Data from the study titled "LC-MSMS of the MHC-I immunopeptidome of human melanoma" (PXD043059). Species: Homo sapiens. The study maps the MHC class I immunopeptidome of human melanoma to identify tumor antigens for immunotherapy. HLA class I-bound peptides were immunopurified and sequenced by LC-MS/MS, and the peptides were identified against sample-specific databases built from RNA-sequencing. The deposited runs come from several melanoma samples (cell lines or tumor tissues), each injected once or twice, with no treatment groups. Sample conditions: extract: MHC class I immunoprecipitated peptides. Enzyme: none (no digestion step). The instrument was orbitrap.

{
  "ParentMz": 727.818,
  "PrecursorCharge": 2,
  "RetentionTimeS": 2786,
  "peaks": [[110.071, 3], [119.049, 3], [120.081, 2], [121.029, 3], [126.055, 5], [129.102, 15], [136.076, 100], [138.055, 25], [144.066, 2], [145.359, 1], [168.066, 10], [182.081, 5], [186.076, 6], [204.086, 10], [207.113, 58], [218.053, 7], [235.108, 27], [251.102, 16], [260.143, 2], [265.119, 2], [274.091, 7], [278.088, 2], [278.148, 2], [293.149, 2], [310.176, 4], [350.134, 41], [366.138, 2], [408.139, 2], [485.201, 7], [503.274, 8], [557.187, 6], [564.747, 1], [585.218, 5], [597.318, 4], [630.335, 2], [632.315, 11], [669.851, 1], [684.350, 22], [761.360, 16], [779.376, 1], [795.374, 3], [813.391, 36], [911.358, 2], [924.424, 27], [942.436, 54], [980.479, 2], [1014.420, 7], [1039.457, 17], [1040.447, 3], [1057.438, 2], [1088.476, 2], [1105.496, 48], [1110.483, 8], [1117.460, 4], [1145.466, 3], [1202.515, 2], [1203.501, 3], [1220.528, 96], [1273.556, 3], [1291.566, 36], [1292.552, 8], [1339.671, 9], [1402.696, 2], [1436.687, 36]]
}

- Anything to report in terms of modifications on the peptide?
  Modifications to report: none.

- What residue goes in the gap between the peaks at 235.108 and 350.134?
  Taking the difference yields 115.026, in agreement with aspartate (D), residue mass 115.027.

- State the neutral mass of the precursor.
  1453.621 Da; that is (m/z − 1.00728) times 2.

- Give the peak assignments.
  y1 +Y (182.081) | y2 +K (310.176) | y4 +RM (597.318) | y5 +S (684.350) | y6 +E (813.391) | y7 +E (942.436) | y8 +Y (1105.496) | y9 +D (1220.528) | y10 +A (1291.566) | b2 +YA (235.108) | b3 +D (350.134) | b8 (1014.420) | b9 +M (1145.466) | b10 +K (1273.556) | y2-NH3 (293.149) | y6-H2O (795.374) | y7-H2O (924.424) | y8-NH3 (1088.476) | y9-H2O (1202.515) | y9-NH3 (1203.501) | a2 (207.113) | a9 (1117.460) | internal MK (260.143) | internal DYE (408.139) | internal SRMK (503.274) | Y immonium (136.076)

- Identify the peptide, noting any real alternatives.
  YADYEESRMKY
Posterior probability: 0.99

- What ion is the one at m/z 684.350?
  The signal at m/z 684.350 is annotated y5: the last 5 residues (SRMKY), charge 1+.

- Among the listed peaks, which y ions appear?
  y1, y2, y4, y5, y6, y7, y8, y9 and y10.

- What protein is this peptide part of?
  Cleavage stimulation factor subunit 3 (CSTF3, Q12996), residues 346 to 356.